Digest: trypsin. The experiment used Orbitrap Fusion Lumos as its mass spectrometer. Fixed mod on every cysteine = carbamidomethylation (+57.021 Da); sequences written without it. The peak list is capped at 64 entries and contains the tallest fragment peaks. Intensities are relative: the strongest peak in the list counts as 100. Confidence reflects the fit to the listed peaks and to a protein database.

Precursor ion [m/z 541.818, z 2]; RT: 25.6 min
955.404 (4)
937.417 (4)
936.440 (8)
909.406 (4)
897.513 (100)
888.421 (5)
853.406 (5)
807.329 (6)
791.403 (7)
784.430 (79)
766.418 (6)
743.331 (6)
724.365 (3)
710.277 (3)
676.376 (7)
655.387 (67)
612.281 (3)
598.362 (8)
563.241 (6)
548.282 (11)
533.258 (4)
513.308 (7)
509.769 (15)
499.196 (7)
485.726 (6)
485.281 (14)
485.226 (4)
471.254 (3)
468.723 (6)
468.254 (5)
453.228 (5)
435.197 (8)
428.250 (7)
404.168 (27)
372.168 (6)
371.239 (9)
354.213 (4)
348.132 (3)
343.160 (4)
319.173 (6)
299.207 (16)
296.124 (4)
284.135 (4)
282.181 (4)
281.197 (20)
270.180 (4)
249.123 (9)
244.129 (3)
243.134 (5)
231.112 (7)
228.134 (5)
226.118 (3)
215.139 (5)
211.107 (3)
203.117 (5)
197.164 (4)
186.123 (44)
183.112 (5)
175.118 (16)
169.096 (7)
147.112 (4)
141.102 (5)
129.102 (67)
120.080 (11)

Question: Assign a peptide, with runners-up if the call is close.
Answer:
1. GKLEGINPVR: 0.99

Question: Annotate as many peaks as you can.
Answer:
- 169.096: b2-NH3
- 175.118: y1
- 186.123: b2
- 215.139: internal LE-CO
- 228.134: internal IN
- 243.134: internal LE
- 281.197: b3-H2O
- 282.181: b3-NH3
- 299.207: b3
- 354.213: y3-NH3
- 371.239: y3
- 428.250: b4
- 513.308: y9^2+
- 655.387: y6
- 766.418: y7-H2O
- 784.430: y7
- 897.513: y8
Probable second peptide in the scan: EFPM(+15.99)EDSGR (2+, m/z 542.22): y3 319.173, y5 563.241, y6 710.277, y7 807.329